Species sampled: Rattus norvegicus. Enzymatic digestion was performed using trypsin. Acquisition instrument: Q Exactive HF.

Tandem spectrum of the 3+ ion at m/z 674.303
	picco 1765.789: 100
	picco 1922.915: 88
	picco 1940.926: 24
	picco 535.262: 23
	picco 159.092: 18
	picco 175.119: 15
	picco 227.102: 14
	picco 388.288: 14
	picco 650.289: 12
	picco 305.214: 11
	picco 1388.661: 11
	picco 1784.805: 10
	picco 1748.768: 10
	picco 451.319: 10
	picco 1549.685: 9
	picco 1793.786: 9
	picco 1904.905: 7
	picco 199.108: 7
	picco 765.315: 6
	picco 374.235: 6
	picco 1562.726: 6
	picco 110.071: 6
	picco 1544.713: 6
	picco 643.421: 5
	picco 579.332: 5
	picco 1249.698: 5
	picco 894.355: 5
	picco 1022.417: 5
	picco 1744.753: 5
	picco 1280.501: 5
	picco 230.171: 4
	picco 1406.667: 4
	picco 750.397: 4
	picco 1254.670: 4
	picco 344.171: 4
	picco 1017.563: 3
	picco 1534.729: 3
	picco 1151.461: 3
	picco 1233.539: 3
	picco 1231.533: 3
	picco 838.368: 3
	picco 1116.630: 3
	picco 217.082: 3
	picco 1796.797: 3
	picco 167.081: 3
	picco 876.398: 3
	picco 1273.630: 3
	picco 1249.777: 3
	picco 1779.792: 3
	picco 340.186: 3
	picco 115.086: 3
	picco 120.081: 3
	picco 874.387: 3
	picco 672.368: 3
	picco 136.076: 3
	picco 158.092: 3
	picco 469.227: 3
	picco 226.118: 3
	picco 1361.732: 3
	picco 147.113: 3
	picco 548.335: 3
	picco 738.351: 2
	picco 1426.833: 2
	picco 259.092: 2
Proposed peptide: (tmtpro)-S(ph)LREEQEDDSSWR (99%)
Monoisotopic mass: 2019.8860 Da | Protein match: GRB10 interacting GYF protein 1 (Gigyf1, A0ABK0LD97) | Protein positions: 246-258 | Protein's organism: Rattus norvegicus | Neutral mass: 2019.887 Da | Order not shown by the fragments: L2-R3, S10-W12
Annotation:
mz,ion
535.262,y4+
159.092,imm. W
175.119,y1+
650.289,y5+
305.214,tag ion
1388.661,b9-H3PO4+
1549.685,y12+
765.315,y6+
1562.726,b11-H3PO4+
643.421,b3-H3PO4+
894.355,y7+
1022.417,y8+
1280.501,y10+
344.171,y2-NH3+
1151.461,y9+
1273.630,b8-H3PO4+
158.092,y1-NH3+
738.351,b10-H3PO4++